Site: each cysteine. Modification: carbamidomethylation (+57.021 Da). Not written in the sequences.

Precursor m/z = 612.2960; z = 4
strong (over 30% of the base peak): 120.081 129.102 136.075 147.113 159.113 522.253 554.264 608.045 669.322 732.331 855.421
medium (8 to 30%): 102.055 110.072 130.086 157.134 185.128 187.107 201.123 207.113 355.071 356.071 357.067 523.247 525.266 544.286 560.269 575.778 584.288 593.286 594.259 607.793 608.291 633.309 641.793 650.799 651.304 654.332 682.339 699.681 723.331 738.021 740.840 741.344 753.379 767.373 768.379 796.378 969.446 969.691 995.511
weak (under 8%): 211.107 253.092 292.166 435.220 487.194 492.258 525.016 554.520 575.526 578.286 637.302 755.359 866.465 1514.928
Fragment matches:
y1 +K 147.113
y4 +NSS 435.220
y5 +S 522.253
y6 +F 669.322
y7 +V 768.379
y8 +S 855.421
y9 2+ +K 492.258
y15 3+ 544.286
y19 3+ 699.681
y19 4+ 525.016
y20 3+ +D 738.021
y21 4+ +S 575.526
b4 487.194
b11 2+ 594.259
b12 2+ +I 650.799
b13 2+ +Y 732.331
b14 2+ +K 796.378
b15 3+ +S 560.269
b16 3+ +V 593.286
y1-H2O 129.102
y1-NH3 130.086
y6-H2O 651.304
b12-H2O 2+ 641.793
b13-H2O 2+ 723.331
a2 207.113
p-H2O 4+ 607.793
p-NH3 4+ 608.045
int. SV-CO 159.113
int. SV 187.107
int. SI 201.123
int. DH 253.092
int. YK 292.166
E immonium 102.055
H immonium 110.072
F immonium 120.081
Y immonium 136.075
y19 4+ isotope 525.266
p-NH3 4+ isotope 608.291
Sequences that fit:
1) FSDHAEEGRASIYKSVFSNSSK (prob. 99%)
Modified residues: none | Elemental formula: C106H160N30O37 | Calculated mass: 2445.1561 Da | Precursor mass error: -0.5 ppm | Bond coverage: 14 of 21 | From protein: Flavin-containing monooxygenase 3 (FMO3, P31513) | Location: 43-64 | Species: Homo sapiens | Residues the ladder does not order: A5-E7, G8-S11, N19-S21

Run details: Sample species: Homo sapiens. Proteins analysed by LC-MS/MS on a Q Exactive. Sample details: method: Q Exactive, LC-MS/MS. The protein sample was treated with trypsin for digestion. How were the ions fragmented? By HCD.